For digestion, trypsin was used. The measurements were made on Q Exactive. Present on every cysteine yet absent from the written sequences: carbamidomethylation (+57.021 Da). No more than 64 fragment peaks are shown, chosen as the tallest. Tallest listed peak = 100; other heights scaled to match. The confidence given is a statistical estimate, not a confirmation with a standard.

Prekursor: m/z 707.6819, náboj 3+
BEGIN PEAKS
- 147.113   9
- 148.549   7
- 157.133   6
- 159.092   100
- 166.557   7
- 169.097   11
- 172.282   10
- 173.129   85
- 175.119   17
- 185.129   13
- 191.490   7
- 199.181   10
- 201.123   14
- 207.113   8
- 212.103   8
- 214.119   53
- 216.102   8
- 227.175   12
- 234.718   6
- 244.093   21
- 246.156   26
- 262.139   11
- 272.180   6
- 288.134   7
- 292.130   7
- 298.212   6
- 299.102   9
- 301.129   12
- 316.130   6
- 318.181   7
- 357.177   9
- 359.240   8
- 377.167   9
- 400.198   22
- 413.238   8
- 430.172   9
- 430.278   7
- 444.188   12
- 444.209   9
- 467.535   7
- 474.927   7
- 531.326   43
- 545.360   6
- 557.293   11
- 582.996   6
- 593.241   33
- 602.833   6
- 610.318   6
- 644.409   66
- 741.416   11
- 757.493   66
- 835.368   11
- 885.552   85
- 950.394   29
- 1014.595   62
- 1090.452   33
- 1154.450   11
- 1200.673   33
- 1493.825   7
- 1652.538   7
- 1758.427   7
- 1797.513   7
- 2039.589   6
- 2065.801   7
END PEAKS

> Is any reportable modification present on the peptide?
Yes, namely oxidation on M11.

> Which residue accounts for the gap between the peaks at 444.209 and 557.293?
Taking the difference yields 113.084, in agreement with leucine or isoleucine (L/I), residue mass 113.084.

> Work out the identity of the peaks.
147.113 y1; 262.139 y2; 377.167 y3; 593.241 y5; 835.368 y7; 950.394 y8; 1154.450 y10; 201.123 b2; 444.209 b4; 557.293 b5; 741.416 b7; 1090.452 y10-CH4SO; 173.129 a2; 298.212 internal IIA; 357.177 internal LQD; 413.238 internal DIIA

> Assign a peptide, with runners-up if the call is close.
1. SLQDIIAILGM[+15.9949]DELSEDDK [0.99]
Apparently also in the isolation window: VNWEQLLTAIAR, 2+, precursor 707.40. Ions: 175.119 y1; 214.119 b2; 246.156 y2; 359.240 y3; 400.198 b3; 430.278 y4; 531.326 y5; 644.409 y6; 757.493 y7; 885.552 y8; 1014.595 y9; 1200.673 y10